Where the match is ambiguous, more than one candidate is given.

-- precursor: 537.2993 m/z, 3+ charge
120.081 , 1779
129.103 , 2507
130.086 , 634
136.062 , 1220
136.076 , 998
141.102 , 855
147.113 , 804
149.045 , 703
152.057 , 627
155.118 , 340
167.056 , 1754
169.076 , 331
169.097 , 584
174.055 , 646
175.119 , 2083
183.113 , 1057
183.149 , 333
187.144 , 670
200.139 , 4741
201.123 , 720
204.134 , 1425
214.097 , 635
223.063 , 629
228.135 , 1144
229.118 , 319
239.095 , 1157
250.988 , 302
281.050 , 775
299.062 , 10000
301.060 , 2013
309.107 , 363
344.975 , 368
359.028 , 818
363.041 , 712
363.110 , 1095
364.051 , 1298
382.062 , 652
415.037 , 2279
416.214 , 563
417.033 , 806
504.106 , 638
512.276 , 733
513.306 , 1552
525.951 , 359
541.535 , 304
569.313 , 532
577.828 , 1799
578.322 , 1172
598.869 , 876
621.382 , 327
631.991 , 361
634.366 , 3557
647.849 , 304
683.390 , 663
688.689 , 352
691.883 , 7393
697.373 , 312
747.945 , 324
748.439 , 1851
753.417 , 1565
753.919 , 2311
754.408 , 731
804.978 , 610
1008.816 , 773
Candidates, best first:
- NLDIETRFPHLVR (prob. 99%)
Modifications: none | Chemical formula: C72H116N22O20 | Intensity explained: 31% | Protein: DNA ligase (ligA, B8H5Y7) | Observed mass: 1608.876 Da
Ions assigned: y11²⁺ at 691.883 | a2 at 200.139 | y10²⁺ at 634.366 | y1 at 175.119 | y9²⁺ at 577.828 | immonium F at 120.081 | y8²⁺ at 513.306 | b2 at 228.135 | y9-NH3²⁺ at 569.313 | y5 at 621.382

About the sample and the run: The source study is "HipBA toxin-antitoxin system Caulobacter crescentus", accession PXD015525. Sample origin: Caulobacter vibrioides NA1000. The study examines three hipBA toxin-antitoxin modules in Caulobacter crescentus and their role in antibiotic persistence and phosphorylation of aminoacyl-tRNA synthetases. These runs are an initial phosphoproteome of unstressed wild-type NA1000 in exponential growth, analysed as strong cation exchange fractions enriched for phosphopeptides. Enzymatic digestion was performed using trypsin. Run on Q Exactive, fragmented with HCD.